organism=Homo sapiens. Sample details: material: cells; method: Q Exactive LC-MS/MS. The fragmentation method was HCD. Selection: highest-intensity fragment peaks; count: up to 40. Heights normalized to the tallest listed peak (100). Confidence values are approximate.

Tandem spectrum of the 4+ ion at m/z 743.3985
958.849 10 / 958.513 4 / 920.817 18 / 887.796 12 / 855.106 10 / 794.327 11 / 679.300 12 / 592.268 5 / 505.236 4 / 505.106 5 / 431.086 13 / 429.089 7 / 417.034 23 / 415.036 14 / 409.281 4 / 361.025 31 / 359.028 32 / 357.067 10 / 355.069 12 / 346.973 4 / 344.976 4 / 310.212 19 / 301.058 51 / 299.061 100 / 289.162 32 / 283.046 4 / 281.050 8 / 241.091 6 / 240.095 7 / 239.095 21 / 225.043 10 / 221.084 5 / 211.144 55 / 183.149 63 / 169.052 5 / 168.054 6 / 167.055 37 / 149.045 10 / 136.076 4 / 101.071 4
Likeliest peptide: PLVVQVPTFARRSNVLTGLQDSSTDNR
How sure: 90%
Not ruled out: none found
Modified residues: none
Elemental formula: C127H212N40O42
Theoretical neutral mass: 2969.5683 Da
Bonds covered: 9 of 26
Matched peaks:
958.849 10 y26^3+ isotope / 958.513 4 y26^3+ / 920.817 18 y25^3+ / 887.796 12 y24^3+ / 855.106 10 unknown / 794.327 11 y7 / 679.300 12 y6 / 592.268 5 y5 / 505.236 4 y4 / 505.106 5 unknown / 431.086 13 unknown / 429.089 7 unknown / 417.034 23 unknown / 415.036 14 unknown / 409.281 4 b4 / 361.025 31 unknown / 359.028 32 unknown / 357.067 10 unknown / 355.069 12 unknown / 346.973 4 unknown / 344.976 4 unknown / 310.212 19 b3 / 301.058 51 unknown / 299.061 100 unknown / 289.162 32 y2 / 283.046 4 unknown / 281.050 8 unknown / 241.091 6 unknown / 240.095 7 unknown / 239.095 21 unknown / 225.043 10 unknown / 221.084 5 unknown / 211.144 55 b2 / 183.149 63 a2 / 169.052 5 unknown / 168.054 6 unknown / 167.055 37 unknown / 149.045 10 unknown / 136.076 4 unknown / 101.071 4 Imm-Q